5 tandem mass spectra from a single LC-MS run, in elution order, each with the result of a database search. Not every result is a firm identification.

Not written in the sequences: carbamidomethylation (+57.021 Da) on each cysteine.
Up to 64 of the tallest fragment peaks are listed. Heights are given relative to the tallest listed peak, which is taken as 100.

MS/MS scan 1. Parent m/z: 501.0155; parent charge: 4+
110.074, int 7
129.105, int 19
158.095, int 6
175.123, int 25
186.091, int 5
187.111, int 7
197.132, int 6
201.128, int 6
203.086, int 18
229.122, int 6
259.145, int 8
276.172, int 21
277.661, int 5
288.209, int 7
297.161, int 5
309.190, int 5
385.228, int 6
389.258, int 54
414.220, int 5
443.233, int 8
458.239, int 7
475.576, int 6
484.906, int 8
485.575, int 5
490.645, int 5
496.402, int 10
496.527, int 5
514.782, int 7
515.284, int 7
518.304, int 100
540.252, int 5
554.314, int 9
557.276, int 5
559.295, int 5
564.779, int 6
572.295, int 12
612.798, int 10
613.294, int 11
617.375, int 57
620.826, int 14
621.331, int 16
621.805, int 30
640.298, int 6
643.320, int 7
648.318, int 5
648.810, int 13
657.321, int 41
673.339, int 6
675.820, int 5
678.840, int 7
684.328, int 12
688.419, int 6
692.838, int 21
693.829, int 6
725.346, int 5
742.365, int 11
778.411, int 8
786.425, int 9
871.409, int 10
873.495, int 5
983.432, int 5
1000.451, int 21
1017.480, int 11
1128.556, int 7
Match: CLGLLSN[Deamidated]VNRNAAVELTR
Confidence in the match: long shot, 35%
Close rivals: CLGLLSNVNRNAAVELTR at M+1 [long shot, 30%]; CLGLLSNVN[Deamidated]RNAAVELTR [long shot, 15%]; CLGLLSNVNRN[Deamidated]AAVELTR [long shot, 5%]
Neutral mass: 2000.033 Da
Fragment assignments for the leading candidate:
  518.304 y4
  617.375 y5
  389.258 y3
  175.123 y1
  276.172 y2
  742.365 b7-NH3
  259.145 y2-NH3
  158.095 y1-NH3
  309.190 y5++
  873.495 y8
  496.527 precursor-H2O++++

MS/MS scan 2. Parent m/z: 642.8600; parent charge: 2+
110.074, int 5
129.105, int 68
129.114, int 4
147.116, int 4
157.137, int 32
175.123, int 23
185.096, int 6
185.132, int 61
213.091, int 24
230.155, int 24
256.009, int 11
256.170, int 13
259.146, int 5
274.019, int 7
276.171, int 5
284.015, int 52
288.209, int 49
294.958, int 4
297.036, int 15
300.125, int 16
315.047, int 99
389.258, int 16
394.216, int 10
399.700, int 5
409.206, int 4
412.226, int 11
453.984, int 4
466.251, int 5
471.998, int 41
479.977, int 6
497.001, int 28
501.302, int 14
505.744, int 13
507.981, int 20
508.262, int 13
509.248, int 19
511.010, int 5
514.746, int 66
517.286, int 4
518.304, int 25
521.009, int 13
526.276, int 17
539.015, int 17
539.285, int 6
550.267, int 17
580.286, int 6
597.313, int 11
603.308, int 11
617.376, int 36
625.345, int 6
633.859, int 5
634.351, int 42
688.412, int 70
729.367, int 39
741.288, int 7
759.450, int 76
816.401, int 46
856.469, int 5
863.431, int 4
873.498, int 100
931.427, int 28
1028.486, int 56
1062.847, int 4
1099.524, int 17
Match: [Acetyl]-VNRNAAVELTR
Confidence in the match: near certain, 99%
Molecular formula: C53H93N19O18
Precursor mass error: +8.4 ppm
Neutral mass: 1283.705 Da
Fragment assignments:
  873.498 y8
  759.450 y7
  688.412 y6
  634.351 precursor-NH3++
  617.376 y5
  518.304 y4
  175.123 y1
  509.248 b4-NH3
  526.276 b4
  389.258 y3
  508.262 b4-H2O
  597.313 b5
  412.226 b3
  394.216 b3-H2O
  580.286 b5-NH3
  633.859 precursor-H2O++
  276.171 y2
  259.146 y2-NH3
  856.469 y8-NH3
  129.114 imm R

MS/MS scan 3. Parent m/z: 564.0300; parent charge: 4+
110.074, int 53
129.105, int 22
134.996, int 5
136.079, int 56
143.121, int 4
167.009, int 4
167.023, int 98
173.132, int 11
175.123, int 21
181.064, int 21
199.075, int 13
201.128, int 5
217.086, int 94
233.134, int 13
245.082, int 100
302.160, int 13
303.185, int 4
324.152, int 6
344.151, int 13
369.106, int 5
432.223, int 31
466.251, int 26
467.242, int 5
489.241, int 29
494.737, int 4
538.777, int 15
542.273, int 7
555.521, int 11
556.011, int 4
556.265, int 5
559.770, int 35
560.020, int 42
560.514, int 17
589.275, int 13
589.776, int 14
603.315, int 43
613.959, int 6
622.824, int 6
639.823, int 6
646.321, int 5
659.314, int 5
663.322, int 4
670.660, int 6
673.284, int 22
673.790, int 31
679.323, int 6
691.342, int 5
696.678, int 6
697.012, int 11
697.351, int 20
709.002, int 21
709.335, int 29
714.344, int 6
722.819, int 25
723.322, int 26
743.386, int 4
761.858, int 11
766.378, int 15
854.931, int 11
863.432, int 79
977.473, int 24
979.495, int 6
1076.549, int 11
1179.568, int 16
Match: [Carbamyl]-FNLKKDEVCVNPYHYQR
Confidence in the match: very likely, 90%
Molecular formula: C100H149N29O29S
Precursor mass error: +5.0 ppm
Neutral mass: 2252.091 Da
Fragment assignments:
  863.432 y6
  136.079 imm Y
  110.074 imm H
  603.315 y4
  432.223 y6++
  489.241 y7++
  466.251 y3
  977.473 y7
  175.123 y1
  538.777 y8++
  766.378 y5
  302.160 y4++
  344.151 internal DEV
  1076.549 y8
  303.185 y2

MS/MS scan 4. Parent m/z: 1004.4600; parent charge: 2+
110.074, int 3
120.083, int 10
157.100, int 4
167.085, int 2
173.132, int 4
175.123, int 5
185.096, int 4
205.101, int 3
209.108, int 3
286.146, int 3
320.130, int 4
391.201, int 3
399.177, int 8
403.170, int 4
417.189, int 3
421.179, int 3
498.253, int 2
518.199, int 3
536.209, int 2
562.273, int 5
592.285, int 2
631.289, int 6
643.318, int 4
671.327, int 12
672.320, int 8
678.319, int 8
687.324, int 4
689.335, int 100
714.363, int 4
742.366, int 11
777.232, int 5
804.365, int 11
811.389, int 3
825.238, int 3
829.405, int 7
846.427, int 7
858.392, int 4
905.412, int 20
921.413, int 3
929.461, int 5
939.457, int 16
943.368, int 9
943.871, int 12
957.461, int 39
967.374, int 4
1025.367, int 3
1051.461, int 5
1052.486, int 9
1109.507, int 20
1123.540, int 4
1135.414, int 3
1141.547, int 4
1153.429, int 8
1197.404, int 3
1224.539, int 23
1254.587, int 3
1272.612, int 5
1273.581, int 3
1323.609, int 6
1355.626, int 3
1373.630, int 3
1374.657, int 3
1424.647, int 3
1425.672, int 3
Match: ASQPSLTVDGFTDPSNSER
Confidence in the match: toss-up, 60%
Neutral mass: 2006.905 Da
Fragment assignments:
  905.412 y8
  1109.507 y10
  939.457 b10-NH3
  804.365 y15-NH3++
  120.083 imm F
  1424.647 y13
  391.201 y3
  286.146 y2-H2O

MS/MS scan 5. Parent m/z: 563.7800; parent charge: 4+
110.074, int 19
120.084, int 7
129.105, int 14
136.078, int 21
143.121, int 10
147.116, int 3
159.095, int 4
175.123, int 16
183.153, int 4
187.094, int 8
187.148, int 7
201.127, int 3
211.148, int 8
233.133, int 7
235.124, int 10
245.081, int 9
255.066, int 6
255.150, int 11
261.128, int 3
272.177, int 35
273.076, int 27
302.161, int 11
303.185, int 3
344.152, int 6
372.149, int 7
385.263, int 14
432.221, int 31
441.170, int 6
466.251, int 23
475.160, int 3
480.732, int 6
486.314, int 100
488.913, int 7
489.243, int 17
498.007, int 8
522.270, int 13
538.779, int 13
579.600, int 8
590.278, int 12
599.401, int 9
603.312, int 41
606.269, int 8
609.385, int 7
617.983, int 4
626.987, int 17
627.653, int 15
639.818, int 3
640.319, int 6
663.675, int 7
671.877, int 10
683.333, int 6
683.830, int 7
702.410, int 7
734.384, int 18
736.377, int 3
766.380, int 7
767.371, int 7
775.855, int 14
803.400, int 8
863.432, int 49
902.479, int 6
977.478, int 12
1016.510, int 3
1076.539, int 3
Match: [Acetyl]-FNLKKDEVCVNPYHYQR
Confidence in the match: toss-up, 50%
Neutral mass: 2251.091 Da
Fragment assignments:
  863.432 y6
  136.078 imm Y
  110.074 imm H
  977.478 y7
  120.084 imm F
  1076.539 y8

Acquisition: Organism of origin: Homo sapiens. The fragmentation method was HCD.